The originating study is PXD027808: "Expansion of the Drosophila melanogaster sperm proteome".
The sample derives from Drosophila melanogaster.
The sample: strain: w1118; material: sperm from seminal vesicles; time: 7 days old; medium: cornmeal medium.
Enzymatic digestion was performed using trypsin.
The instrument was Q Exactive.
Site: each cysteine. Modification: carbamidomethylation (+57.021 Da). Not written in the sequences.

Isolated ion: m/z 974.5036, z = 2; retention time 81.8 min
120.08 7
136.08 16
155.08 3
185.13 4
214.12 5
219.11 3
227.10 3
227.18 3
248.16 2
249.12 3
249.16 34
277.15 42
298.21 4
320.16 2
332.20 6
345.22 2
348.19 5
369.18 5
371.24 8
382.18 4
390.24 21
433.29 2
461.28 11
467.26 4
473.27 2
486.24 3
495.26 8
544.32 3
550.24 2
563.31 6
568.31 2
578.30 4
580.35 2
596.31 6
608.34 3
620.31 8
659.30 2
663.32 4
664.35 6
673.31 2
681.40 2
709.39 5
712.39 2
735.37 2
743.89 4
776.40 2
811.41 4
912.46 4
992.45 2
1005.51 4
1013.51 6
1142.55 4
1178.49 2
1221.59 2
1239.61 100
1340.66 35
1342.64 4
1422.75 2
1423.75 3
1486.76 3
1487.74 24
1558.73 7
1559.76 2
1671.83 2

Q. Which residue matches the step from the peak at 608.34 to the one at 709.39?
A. Gap: 101.05 | Match: threonine (T) | Residue mass: 101.05

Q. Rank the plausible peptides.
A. YILAFTPETTFTSEVTK
Conf.: 0.99

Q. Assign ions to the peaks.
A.
imm F: 120.08
imm Y: 136.08
int LA: 185.13
int AF: 219.11
int PE: 227.10
int IL: 227.18
y2: 248.16
int FT: 249.12
a2: 249.16
b2: 277.15
int ILA: 298.21
int AFT: 320.16
int LAF: 332.20
b3: 390.24
b4: 461.28
y5: 563.31
a5: 580.35
b5: 608.34
y11^2+: 620.31
y6: 664.35
a6: 681.40
b6: 709.39
y13-H2O^2+: 735.37
y7: 811.41
y8: 912.46
y9: 1013.51
y10: 1142.55
y11-H2O: 1221.59
y11: 1239.61
y12: 1340.66
y13: 1487.74
y14: 1558.73
y15: 1671.83

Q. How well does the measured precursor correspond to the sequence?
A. The m/z calculates to 974.5011, so the error is +2.5 ppm.

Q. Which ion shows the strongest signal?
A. m/z 1239.61 is identified as y11, representing the last 11 residues (PETTFTSEVTK), charge 1+.

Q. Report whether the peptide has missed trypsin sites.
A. No.

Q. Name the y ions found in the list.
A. y2, y5, y6, y7, y8, y9, y10, y11, y12, y13, y14 and y15.